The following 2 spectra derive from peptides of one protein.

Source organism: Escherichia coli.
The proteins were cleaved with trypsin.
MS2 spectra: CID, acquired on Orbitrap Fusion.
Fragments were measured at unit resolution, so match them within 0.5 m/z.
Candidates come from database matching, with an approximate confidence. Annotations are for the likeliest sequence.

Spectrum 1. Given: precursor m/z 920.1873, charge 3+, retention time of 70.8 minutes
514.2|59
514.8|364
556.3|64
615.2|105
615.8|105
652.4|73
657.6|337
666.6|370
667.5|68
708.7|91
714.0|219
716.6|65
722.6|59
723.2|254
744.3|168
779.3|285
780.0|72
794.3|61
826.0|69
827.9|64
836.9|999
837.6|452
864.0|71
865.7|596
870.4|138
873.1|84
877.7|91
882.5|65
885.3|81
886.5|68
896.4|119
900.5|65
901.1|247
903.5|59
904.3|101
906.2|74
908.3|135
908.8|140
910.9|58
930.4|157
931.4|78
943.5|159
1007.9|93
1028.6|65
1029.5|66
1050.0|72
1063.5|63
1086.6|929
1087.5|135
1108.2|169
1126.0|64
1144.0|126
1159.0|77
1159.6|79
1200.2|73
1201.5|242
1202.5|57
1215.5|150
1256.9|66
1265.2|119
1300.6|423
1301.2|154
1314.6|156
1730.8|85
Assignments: b5++ 514.8, b3 556.3, y6 615.2, b7++ 615.8, y13++ 657.6, b8++ 666.6, b9++ 723.2, y7 744.3, b10++ 779.3, b11-H2O++ 827.9, b11++ 836.9, b12++ 865.7, y9 930.4, y9 iso1 931.4, b14++ 943.5, b15++ 1007.9, b5 1028.6, y10 1029.5, b16-H2O++ 1063.5, y11 1086.6, y11 iso1 1087.5, b17++ 1108.2, b18++ 1144.0, y20++ 1159.6, b19++ 1200.2, y12 1201.5, y12 iso1 1202.5, y21++ 1215.5, y13 1314.6, y17 1730.8
Possible identities: {"[+229.1629]-VINK[+229.1629]DTTTIIDGVGEEAAIQGR": "99%"}

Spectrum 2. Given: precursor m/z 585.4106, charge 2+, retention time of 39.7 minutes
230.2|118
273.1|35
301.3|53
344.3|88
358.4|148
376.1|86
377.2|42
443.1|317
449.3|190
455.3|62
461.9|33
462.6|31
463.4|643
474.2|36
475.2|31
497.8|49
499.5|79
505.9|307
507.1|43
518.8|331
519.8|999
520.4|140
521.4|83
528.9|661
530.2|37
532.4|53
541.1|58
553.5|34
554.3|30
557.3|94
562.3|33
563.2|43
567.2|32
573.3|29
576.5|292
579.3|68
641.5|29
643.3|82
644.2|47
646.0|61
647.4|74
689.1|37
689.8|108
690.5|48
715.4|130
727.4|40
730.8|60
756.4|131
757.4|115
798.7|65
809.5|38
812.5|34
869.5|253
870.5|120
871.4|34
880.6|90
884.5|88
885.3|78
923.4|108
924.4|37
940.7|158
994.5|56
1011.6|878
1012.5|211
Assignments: a1 273.1, b1 301.3, y3 or b2 358.4, y4 455.3, b5++ 463.4, b6++ 519.8, precursor-H2O++ 576.5, b3 715.4, y6 869.5, y6 iso1 870.5
Possible identities: {"[+229.1629]-AGK[+229.1629]PLLI": "95%"}

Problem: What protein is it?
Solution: Chaperonin GroEL (groEL, P0A6F7).

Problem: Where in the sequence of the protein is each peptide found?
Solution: AGKPLLI (243-249), VINKDTTTIIDGVGEEAAIQGR (324-345).

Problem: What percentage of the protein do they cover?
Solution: Of the 548 residues in the protein, the peptides cover 29, or 5%.